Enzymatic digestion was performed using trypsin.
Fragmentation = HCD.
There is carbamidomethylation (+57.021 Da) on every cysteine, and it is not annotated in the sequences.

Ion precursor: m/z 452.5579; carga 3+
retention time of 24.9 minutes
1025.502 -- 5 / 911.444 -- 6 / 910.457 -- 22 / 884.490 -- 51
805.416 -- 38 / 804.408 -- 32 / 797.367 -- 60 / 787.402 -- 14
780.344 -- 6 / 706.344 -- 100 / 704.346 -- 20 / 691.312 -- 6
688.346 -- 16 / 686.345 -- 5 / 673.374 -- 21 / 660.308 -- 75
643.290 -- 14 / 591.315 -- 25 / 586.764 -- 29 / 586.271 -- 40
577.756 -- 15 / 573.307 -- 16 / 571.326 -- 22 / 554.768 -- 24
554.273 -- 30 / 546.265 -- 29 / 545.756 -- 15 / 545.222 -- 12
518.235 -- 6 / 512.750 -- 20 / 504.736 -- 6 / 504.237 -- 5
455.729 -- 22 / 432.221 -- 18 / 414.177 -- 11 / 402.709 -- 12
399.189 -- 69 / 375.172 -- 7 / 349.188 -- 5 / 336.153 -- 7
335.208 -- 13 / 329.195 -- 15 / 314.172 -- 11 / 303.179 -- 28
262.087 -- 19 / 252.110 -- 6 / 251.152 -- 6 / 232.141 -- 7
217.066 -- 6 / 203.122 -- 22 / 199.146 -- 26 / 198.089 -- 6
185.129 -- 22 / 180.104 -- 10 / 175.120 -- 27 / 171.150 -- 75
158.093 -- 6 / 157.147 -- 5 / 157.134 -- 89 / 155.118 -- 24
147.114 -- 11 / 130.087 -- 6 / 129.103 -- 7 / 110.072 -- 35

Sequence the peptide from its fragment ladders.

A neutral mass of 1354.652 Da follows from the precursor at m/z 452.5579 with charge 3+.

The y series goes from the C-terminus, and its starting value is water plus a proton (19.018):
y1 175.120: +156.102 = R
y2 232.141: +57.021 = G
y3 303.179: +71.038 = A
y4 432.221: +129.042 = E
y5 546.265: +114.044 = N
y6 660.308: +114.043 = N
y7 797.367: +137.059 = H
y8 910.457: +113.090 = L/I
From the end of the y ladder to the whole peptide (MH+): 445.20 = an unresolved gap

Combined: <445.20>LHNNEAGR. These steps give only the mass of each gap. Each L may be isoleucine.

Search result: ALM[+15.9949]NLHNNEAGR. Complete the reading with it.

445.20 Da is ALM[+15.9949]N, whose residues add up to 445.200.
The whole peptide comes to 1354.641 Da, against 1354.652 measured.

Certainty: 99%
Marked peaks:
imm. H	110.072
a2	157.134
y1-NH3	158.093
y1	175.120
b2	185.129
y2	232.141
internal-LH	251.152
internal-HN	252.110
internal-M[+15.9949]N	262.087
y3	303.179
internal-LM[+15.9949]N	375.172
y7++	399.189
y4	432.221
y8++	455.729
y9-NH3++	504.237
y9-NH3++ M+1	504.736
y9++	512.750
b9-H2O++	518.235
y5	546.265
y10-CH4SO++	554.273
y10-NH3++	577.756
y10++	586.271
y6	660.308
y7-NH3	780.344
y7	797.367
y8	910.457